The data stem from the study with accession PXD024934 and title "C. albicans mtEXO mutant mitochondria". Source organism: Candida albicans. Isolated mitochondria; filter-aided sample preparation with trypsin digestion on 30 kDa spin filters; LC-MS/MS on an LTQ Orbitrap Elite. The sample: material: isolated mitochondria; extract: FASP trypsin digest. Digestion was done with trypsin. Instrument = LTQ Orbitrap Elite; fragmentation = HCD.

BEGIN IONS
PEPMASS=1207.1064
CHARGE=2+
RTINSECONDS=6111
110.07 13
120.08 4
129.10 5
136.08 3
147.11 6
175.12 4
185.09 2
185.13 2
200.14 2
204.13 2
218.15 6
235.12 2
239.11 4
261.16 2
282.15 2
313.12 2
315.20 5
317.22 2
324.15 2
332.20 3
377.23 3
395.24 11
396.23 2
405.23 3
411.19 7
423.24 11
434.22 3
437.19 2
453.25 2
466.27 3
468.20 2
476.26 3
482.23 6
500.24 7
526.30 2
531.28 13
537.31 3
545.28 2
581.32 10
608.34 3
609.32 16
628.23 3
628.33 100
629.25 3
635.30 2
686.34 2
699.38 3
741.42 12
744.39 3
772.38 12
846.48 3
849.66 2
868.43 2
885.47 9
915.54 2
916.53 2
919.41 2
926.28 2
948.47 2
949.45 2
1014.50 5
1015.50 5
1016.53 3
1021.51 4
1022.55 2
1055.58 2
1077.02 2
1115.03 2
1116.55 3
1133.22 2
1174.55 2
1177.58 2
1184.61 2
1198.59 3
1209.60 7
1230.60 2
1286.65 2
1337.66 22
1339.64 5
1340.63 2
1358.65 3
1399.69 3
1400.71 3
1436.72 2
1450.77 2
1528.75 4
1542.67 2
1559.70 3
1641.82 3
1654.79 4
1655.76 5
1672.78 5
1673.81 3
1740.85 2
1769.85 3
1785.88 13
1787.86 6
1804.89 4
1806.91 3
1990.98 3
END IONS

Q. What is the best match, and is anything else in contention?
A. ALTHWYIETNENSILPPSEAK
Confidence in the match: firm

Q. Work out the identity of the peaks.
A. 147.11: y1; 218.15: y2; 434.22: y4; 531.28: y5; 628.33: y6; 741.42: y7; 1055.58: y10; 1184.61: y11; 1399.69: y13; 1528.75: y14; 1641.82: y15; 1804.89: y16; 1990.98: y17; 1115.03: y19^2; 185.13: b2; 423.24: b4; 609.32: b5; 772.38: b6; 885.47: b7; 1014.50: b8; 1358.65: b11; 1559.70: b13; 1672.78: b14; 1785.88: b15; 129.10: y1-H2O; 200.14: y2-H2O; 1787.86: y16-NH3; 405.23: b4-H2O; 1340.63: b11-H2O; 1542.67: b13-NH3; 1654.79: b14-H2O; 1655.76: b14-NH3; 581.32: a5; 744.39: a6; 1198.59: parent-NH3^2; 185.09: internal PS; 239.11: internal TH; 282.15: internal PPS; 324.15: internal HW; 411.19: internal PPSE; 482.23: internal PPSEA; 110.07: imm. H; 136.08: imm. Y; 1015.50: b8 M+1

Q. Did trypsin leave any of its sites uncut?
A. No.

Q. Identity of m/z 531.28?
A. At m/z 531.28 the ion is y5, which denotes the last 5 residues (PSEAK), charge 1+.

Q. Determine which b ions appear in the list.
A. b2, b4, b5, b6, b7, b8, b11, b13, b14 and b15.

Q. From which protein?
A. Dolichyl-phosphate-mannose--protein mannosyltransferase 1 (PMT1, O74189), residues 519 to 539.